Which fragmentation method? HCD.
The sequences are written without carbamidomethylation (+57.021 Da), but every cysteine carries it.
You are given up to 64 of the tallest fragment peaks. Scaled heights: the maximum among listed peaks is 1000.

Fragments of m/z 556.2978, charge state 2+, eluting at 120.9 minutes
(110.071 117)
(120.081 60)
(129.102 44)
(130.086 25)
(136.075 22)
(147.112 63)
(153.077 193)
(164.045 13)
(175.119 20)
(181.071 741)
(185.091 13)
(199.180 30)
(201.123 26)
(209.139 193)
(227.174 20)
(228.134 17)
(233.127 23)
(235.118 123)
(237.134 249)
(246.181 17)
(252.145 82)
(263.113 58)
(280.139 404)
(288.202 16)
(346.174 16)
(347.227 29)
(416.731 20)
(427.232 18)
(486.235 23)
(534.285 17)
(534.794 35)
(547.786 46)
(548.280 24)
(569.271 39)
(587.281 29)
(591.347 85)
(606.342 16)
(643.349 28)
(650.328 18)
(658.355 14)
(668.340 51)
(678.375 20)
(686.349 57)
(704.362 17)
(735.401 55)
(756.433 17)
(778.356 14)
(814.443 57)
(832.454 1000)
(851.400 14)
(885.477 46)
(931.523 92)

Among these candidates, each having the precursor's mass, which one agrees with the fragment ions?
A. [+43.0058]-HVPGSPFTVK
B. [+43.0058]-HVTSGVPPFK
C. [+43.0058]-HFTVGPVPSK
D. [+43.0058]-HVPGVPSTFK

A, which is [+43.0058]-HVPGSPFTVK. Matched b and y fragment ions: 11 for A, 6 for B, 3 for C and 8 for D.

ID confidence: 99%
Assigned peaks:
H immonium	110.071
F immonium	120.081
y1-18	129.102
y1-17	130.086
y1	147.112
a1	153.077
b1	181.071
int(SP)	185.091
int(TV)	201.123
y2	246.181
a2	252.145
b2	280.139
int(PFT)	346.174
y3	347.227
y8^2	416.731
int(PGSPF)	486.235
precursor-17^2	547.786
int(PGSPFT)	587.281
y5	591.347
y6	678.375
y7	735.401
y8-18	814.443
y8	832.454
y9	931.523